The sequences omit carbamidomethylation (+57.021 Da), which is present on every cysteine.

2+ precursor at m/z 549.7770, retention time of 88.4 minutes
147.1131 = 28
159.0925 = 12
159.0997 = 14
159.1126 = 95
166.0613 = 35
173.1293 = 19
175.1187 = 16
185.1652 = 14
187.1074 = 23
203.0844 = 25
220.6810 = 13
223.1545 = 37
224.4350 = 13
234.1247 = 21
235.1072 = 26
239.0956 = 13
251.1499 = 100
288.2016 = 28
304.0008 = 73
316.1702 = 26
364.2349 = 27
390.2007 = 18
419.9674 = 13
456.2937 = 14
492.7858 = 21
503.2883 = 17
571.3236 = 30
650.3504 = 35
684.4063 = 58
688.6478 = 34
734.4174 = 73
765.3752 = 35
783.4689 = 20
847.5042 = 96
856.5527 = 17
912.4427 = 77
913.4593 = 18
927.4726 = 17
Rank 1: SVFDFLNEK (confidence 99%)
Mods: none
Precursor error: +0.1 ppm
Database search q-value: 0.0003
Precursor neutral mass: 1097.539 Da
Order taken from the database: S1-V2, N7-E8
Matched peaks:
  147.1131 y1
  159.1126 a2
  187.1074 b2
  316.1702 b3-18
  390.2007 y3
  503.2883 y4
  650.3504 y5
  765.3752 y6
  912.4427 y7
Likely interfering peptide: MALVLDALPR (2+, m/z 549.82): y1 175.1187, b2 203.0844, y4 456.2937, y5 571.3236, y6 684.4063, y7 783.4689

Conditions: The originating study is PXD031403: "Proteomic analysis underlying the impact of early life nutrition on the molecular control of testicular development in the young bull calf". This one is from Bos taurus. Digestion protease: trypsin. Instrument: Q Exactive, HCD.